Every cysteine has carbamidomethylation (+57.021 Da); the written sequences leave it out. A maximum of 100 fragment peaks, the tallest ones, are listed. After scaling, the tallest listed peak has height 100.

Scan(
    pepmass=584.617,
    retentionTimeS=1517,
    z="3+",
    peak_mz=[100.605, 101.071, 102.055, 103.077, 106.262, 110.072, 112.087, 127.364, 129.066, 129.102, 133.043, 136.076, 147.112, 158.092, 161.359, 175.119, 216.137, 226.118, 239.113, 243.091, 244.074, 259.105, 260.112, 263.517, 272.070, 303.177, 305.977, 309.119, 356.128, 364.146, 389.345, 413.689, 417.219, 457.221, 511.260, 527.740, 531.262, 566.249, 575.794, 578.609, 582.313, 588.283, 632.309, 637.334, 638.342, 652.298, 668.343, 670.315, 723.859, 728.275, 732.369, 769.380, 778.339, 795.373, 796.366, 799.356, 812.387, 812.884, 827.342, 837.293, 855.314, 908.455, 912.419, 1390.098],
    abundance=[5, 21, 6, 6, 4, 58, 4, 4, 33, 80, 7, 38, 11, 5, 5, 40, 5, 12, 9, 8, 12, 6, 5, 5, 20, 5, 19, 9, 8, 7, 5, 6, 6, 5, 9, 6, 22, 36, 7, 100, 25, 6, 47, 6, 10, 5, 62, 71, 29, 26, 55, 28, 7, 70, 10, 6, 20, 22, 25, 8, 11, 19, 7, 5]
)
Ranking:
1) QCQGDRVIYTNNQR, probability 0.90
PTMs: only the fixed ones; Cleavages seen: 11 of 13; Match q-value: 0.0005; Neutral mass: 1750.829 Da; Order not fixed by the main ion series: G4-D5, R6-V7
What each peak is: {"p-H2O+++": 578.609, "y6+": 795.373, "y11++": 668.343, "y12++": 732.369, "y5+": 632.309, "y1+": 175.119, "Imm-Y": 136.076, "y12-NH3++": 723.859, "b6-NH3+": 728.275, "b7-NH3+": 827.342, "y9++": 582.313, "y13++ isotope": 812.884, "y4+": 531.262, "a1+": 101.071, "b2-NH3+": 272.070, "y13++": 812.387, "y7+": 908.455, "y6-NH3+": 778.339, "Imm-C(cam)": 133.043, "b6-H2O++": 364.146, "y3+": 417.219, "y2+": 303.177, "y1-NH3+": 158.092, "Imm-R-NH3": 112.087}

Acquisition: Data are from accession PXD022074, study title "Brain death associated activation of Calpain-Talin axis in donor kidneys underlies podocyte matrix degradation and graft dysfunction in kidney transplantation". The material is from Homo sapiens. Experimental condition: run type: fraction series; material: kidney cortex biopsy, pooled; fraction: gel slice 12. Peptides were generated by digestion with trypsin. MS instrument: Q Exactive HF.